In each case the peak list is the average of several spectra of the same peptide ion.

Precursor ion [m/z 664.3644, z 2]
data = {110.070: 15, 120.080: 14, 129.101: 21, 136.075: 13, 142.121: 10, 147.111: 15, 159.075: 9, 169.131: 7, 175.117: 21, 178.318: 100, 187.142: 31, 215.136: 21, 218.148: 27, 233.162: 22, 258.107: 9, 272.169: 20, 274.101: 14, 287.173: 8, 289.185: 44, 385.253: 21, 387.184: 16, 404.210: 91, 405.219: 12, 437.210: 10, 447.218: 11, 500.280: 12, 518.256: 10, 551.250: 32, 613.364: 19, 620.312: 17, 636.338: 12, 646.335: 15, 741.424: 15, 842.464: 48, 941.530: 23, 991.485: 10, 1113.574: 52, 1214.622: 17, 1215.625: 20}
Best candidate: ITGDVTQIDLPR (0.99)
Molecular formula: C57H98N16O20; Theoretical neutral mass: 1326.7143 Da; Share of listed intensity explained: 40%; Cleavages seen: 10 of 11; Protein's organism: Escherichia coli
Peak assignments: 175.117 is y1+ | 187.142 is a2+ | 215.136 is b2+ | 272.169 is y2+ | 274.101 is int(TGD) | 385.253 is y3+ | 387.184 is b4+ | 500.280 is y4+ | 613.364 is y5+ | 741.424 is y6+ | 842.464 is y7+ | 941.530 is y8+ | 1113.574 is y10+ | 1214.622 is y11+ | 1215.625 is y11+ isotope

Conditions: Origin (species): Escherichia coli. Frag. method: HCD.